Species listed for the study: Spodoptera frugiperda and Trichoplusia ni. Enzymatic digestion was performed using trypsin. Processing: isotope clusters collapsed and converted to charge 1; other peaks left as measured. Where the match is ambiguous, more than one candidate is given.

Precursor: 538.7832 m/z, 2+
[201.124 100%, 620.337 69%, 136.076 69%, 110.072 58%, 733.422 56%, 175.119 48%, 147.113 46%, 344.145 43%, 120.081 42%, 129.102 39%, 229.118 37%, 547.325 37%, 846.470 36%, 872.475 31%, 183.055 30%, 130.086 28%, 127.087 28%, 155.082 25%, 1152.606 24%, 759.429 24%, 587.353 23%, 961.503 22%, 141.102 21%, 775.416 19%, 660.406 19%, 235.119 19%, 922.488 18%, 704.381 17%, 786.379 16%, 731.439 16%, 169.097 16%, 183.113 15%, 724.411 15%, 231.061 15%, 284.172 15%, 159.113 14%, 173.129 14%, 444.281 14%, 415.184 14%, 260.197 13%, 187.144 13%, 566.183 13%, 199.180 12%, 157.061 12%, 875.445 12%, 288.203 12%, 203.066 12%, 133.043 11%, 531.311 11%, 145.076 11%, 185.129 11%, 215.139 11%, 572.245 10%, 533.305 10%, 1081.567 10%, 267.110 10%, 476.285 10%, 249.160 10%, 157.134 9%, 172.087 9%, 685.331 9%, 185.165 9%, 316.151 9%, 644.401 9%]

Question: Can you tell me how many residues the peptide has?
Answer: Peptide length = 10 residues.

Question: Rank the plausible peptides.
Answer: DDILSTSGIR
Match probability: 99%

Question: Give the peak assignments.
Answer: y1 (175.119); y2 (288.203); y5 (533.305); y6 (620.337); y7 (733.422); b2 (231.061); b3 (344.145); a2 (203.066); a3 (316.151)

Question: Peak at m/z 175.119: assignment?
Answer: m/z 175.119 is y1: the last residue (R), charge 1+.

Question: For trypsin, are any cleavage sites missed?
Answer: None were missed.

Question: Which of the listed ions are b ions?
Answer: b2 and b3.

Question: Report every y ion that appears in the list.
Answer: y1, y2, y5, y6 and y7.